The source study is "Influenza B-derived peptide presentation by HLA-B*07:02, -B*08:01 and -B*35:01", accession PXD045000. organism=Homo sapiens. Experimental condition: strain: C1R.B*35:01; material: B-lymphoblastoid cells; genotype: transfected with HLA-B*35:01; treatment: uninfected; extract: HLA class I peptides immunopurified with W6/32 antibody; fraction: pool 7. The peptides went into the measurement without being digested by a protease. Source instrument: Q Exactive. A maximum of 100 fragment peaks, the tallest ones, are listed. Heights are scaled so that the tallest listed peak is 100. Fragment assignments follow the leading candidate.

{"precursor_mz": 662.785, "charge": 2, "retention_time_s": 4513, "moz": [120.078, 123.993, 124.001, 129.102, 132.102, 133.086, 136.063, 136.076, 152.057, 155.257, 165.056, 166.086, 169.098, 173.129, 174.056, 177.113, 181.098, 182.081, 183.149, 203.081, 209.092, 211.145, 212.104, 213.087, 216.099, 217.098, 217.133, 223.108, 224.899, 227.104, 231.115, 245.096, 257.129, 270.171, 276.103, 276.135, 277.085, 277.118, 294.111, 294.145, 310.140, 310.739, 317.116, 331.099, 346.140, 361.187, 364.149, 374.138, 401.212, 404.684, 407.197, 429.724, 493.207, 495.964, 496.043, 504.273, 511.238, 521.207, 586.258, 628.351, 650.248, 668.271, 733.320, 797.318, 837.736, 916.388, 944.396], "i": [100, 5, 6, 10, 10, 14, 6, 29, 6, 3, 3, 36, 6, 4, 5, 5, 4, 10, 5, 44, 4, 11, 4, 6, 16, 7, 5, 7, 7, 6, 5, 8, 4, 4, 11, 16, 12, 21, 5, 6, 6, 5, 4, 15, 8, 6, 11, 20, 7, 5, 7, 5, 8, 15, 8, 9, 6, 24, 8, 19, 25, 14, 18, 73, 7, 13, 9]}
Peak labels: {"y1": 166.086, "a2": 217.133, "y2-H2O": 276.135, "y2-NH3": 277.118, "y2": 294.145, "y3-NH3": 364.149, "int. PM[Oxidation]E": 374.138, "b4": 521.207, "int. PM[Oxidation]EFE": 650.248, "b5": 668.271, "b6-CH4SO": 733.320, "b6": 797.318}
Possible identities:
1) FPM[Oxidation]EFEFSQF (prob. 99%)
Modified residues: oxidation on M3
Formula: C64H81N11O18S
Calculated mass: 1323.5482 Da
Share of listed intensity explained: 32%
Backbone bonds with an ion: 5 of 9
Measured neutral mass: 1323.555 Da
Order not shown by the fragments: F1-E4, F7-S8